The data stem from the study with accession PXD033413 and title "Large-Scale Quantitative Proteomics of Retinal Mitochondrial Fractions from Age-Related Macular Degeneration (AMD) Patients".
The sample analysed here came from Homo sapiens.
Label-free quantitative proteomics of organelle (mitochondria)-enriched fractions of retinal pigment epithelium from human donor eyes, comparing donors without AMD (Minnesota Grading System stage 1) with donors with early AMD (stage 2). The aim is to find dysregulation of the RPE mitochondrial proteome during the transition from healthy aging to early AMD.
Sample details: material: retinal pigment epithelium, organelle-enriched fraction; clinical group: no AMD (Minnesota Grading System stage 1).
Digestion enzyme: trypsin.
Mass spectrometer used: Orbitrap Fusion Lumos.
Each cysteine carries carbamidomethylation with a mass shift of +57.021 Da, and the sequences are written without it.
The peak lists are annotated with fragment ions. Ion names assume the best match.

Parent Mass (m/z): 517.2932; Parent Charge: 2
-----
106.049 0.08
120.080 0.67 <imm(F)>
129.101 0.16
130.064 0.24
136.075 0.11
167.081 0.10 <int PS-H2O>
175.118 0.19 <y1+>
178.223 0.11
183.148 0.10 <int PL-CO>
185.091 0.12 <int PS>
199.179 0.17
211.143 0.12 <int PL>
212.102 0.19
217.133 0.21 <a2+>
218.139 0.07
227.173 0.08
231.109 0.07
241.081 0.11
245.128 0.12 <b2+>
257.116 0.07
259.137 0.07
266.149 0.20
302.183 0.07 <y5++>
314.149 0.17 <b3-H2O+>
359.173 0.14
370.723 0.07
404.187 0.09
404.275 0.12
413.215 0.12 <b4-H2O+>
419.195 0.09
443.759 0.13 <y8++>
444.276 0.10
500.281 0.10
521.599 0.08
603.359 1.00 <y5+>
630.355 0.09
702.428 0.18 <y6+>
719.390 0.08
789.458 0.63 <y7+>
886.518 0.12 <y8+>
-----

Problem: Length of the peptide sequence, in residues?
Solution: Number of residues: 9.

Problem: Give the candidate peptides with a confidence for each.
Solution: FPSVPLFAR
Confidence: 99%